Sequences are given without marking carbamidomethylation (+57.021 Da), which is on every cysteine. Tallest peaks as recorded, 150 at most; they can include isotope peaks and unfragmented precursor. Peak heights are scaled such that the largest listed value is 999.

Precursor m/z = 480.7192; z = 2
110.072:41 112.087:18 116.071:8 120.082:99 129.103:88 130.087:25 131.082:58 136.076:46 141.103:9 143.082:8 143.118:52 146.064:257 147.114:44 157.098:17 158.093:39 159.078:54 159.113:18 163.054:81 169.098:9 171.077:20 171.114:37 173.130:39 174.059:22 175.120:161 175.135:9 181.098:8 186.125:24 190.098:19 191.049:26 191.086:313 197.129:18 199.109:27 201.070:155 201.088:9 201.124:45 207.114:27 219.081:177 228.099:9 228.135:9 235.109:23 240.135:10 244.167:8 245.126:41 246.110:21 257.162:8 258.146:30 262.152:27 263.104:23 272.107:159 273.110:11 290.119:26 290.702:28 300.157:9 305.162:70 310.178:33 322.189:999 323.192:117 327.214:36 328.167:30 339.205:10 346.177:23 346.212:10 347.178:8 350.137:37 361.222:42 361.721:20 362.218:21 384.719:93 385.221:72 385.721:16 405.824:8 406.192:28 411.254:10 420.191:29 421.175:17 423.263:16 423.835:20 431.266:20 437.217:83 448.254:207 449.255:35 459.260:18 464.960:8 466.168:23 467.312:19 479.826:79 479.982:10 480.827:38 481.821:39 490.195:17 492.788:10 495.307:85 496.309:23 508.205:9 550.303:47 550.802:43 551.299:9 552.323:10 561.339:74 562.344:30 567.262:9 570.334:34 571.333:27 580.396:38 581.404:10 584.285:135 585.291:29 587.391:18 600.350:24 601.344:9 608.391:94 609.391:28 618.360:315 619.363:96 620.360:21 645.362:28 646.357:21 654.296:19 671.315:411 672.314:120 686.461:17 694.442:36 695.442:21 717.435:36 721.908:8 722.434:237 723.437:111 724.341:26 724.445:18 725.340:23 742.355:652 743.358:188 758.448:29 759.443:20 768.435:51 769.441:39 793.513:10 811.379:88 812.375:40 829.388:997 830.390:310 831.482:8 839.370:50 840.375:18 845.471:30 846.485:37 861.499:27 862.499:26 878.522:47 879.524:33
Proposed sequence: MSASFDFR
Chance of being right: 0.99
Not ruled out: none
Elemental formula: C42H61N11O13S
Mass error: +7.0 ppm
Matched intensity: 58%
Cleavages seen: 7 of 7
Source protein: Aminoacylase-1 (ACY1, Q03154)
Labelled peaks:
  112.087 imm R-17
  120.082 imm F
  131.082 SA-28 internal
  158.093 y1-17
  159.078 SA internal
  175.120 y1
  191.086 a2
  201.070 b2-18
  207.114 SF-28 internal
  219.081 b2
  228.099 SAS-18 internal
  235.109 SF internal
  246.110 SAS internal
  263.104 FD internal
  272.107 b3-18
  273.110 b3-18 M+1
  290.119 b3
  305.162 y2-17
  322.189 y2
  323.192 y2 M+1
  350.137 SFD internal
  406.192 y7-18(2+)
  420.191 y3-17
  421.175 ASFD internal
  437.217 y3
  567.262 y4-17
  584.285 y4
  585.291 y4 M+1
  654.296 y5-17
  671.315 y5
  672.314 y5 M+1
  724.341 y6-18
  725.340 y6-18 M+1
  742.355 y6
  743.358 y6 M+1
  811.379 y7-18
  829.388 y7
  830.390 y7 M+1

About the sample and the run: The sample originates from Homo sapiens. The experiment used HCD for fragmentation.